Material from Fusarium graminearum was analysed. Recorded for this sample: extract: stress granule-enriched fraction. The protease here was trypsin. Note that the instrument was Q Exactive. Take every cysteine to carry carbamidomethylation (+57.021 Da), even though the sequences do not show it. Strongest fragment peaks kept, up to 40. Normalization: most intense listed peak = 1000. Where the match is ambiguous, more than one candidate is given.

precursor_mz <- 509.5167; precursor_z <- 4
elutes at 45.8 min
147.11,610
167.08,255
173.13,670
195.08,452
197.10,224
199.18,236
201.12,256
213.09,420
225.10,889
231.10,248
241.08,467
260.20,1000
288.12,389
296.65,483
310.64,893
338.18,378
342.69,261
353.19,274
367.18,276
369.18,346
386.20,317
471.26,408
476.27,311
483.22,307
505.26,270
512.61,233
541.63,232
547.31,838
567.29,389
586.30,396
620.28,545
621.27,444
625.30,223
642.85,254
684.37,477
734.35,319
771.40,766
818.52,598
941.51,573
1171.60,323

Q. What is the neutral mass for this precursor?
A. The calculation (m/z − 1.00728) × 4 returns 2034.038 Da.

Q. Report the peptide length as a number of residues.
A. It has 19 residues.

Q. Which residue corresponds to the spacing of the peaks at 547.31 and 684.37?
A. That is a gap of 137.06, so it matches histidine (H) (residue mass 137.06).

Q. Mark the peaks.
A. {"y1": 147.11, "internal LS-CO": 173.13, "internal SH-CO": 197.10, "internal LS": 201.12, "internal TE-H2O": 213.09, "internal SH": 225.10, "internal TE": 231.10, "b2-NH3": 241.08, "y2": 260.20, "internal TEG": 288.12, "b6-H2O²⁺": 310.64, "internal SHL": 338.18, "y6²⁺": 342.69, "b7-H2O²⁺": 367.18, "y7²⁺": 386.20, "y9²⁺": 471.26, "y4": 476.27, "b5-H2O": 483.22, "prec-NH3⁴⁺": 505.26, "y5": 547.31, "b11-H2O²⁺": 567.29, "y11²⁺": 586.30, "b6-H2O": 620.28, "y12²⁺": 642.85, "y6": 684.37, "b7-NH3": 734.35, "y7": 771.40, "y9": 941.51, "y11": 1171.60}

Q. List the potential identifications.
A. QEGVSHLLTEGLSHASELK
How sure: 99%

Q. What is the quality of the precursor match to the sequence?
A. The m/z should be 509.5168 in theory, so the error is -0.2 ppm.

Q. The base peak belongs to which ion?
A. Ion y2 is the peak at m/z 260.20: the last 2 residues (LK), charge 1+.

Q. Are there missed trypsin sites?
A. None present.